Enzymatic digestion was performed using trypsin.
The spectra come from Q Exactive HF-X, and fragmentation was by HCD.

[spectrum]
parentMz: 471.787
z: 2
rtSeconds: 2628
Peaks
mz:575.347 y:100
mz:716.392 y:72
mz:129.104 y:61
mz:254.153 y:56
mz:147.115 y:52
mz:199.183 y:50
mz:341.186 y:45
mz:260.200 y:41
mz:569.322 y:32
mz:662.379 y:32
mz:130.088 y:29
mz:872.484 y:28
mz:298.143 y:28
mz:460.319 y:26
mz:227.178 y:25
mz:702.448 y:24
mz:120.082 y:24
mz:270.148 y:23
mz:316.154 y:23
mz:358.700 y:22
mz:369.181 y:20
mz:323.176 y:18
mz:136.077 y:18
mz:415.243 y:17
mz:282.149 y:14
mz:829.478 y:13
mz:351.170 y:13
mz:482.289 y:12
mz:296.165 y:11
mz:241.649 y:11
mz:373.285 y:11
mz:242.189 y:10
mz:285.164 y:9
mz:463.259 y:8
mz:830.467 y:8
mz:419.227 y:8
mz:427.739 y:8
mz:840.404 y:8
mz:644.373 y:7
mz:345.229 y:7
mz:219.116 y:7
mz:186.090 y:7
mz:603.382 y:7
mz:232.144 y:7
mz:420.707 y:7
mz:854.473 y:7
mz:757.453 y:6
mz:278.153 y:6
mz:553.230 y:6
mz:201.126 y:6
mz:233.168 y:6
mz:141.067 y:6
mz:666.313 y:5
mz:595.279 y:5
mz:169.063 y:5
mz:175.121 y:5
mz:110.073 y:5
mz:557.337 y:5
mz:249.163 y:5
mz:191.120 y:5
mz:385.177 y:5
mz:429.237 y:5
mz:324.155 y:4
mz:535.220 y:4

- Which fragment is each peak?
  110.07 H immonium
120.08 F immonium
175.12 y1
199.18 a2
227.18 b2
232.14 y2
241.65 y4^2+
285.16 y5^2+
345.23 y3
358.70 y6^2+
415.24 y7^2+
482.29 y4
569.32 y5
716.39 y6
829.48 y7

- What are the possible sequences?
  - ILFSHLGR (very high, 99%)

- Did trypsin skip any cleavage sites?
  Zero.

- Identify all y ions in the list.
  y1, y2, y3, y4, y5, y6 and y7.

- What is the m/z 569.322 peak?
  That's y5 at m/z 569.322, in other words the last 5 residues (SHLGR), charge 1+.

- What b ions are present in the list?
  b2.